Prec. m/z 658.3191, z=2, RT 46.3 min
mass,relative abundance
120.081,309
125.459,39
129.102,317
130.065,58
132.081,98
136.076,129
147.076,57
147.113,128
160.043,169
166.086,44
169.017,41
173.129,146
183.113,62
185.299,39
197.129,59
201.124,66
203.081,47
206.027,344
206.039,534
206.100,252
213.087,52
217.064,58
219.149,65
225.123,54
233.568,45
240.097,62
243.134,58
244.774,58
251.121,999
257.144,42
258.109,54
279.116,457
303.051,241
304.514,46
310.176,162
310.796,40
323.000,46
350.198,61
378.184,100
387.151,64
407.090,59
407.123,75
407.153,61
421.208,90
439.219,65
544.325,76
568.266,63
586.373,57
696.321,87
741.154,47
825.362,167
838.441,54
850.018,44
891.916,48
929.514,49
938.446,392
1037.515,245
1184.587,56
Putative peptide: MFVLEQEEYK (secure, 99%)
PTMs: none
Monoisotopic mass: 1314.6166 Da
Precursor error: +5.4 ppm
Share of listed intensity explained: 55%
Measured neutral mass: 1314.624 Da
Stretches of unproven order: none
Ion assignments:
ion	m/z
a2	251.121
b2	279.116
y7	938.446
y1-H2O	129.102
imm(F)	120.081
y8	1037.515
y6	825.362
y2	310.176
imm(Y)	136.076
y1	147.113
b3	378.184
y3-H2O	421.208
y5	696.321
y3	439.219
internal-EQE	387.151
y4	568.266
internal-EQ-H2O	240.097
internal-LE	243.134
y9	1184.587
internal-LE-H2O	225.123
internal-EQ	258.109

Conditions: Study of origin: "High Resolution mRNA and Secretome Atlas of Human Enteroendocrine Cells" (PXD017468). Species of origin: Homo sapiens. Proteolytic enzyme: trypsin. Data were collected with HCD fragmentation on Q Exactive HF.